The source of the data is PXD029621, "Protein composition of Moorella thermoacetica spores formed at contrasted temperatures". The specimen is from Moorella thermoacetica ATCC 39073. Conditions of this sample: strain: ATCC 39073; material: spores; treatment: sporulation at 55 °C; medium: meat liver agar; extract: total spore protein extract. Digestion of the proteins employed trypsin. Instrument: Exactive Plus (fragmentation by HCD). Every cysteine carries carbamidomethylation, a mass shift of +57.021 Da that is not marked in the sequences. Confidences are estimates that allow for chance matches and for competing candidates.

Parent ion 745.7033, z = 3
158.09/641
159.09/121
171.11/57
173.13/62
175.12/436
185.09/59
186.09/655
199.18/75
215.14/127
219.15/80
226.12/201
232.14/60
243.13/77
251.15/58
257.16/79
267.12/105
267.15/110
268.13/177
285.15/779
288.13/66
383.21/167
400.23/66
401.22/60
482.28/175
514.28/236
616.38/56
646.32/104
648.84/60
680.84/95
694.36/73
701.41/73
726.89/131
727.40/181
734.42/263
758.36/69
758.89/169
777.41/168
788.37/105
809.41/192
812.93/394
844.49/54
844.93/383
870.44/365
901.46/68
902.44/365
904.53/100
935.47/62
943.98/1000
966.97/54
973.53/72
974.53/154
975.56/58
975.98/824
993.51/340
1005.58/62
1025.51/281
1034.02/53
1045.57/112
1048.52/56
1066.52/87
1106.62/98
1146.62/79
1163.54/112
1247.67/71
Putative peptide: NAVFDATGVAFDRLPM[Oxidation]NPQR
Reliability: very high
Modified residues: oxidation on M16; Chemical formula: C97H151N29O30S; Error: -1.0 ppm; From protein: Xanthine dehydrogenase, molybdenum binding subunit apoprotein (Moth_1960, Q2RH31); Position in protein: 733-752; Protein's organism: Moorella thermoacetica
Fragment annotation: y1+ = 175.12, y3+ = 400.23, y4+ = 514.28, y6+ = 758.36, y11++ = 680.84, y13++ = 758.89, y14++ = 809.41, y15++ = 844.93, y16++ = 902.44, y17++ = 975.98, y18++ = 1025.51, b2+ = 186.09, b3+ = 285.15, b18++ = 966.97, y3-NH3+ = 383.21, y6-CH4SO+ = 694.36, y11-CH4SO++ = 648.84, y13-CH4SO++ = 726.89, y14-CH4SO++ = 777.41, y15-CH4SO++ = 812.93, y16-CH4SO++ = 870.44, y17-CH4SO++ = 943.98, y18-CH4SO++ = 993.51, b3-H2O+ = 267.15, b3-NH3+ = 268.13, a2+ = 158.09, a3+ = 257.16, AV internal = 171.11, PQ internal = 226.12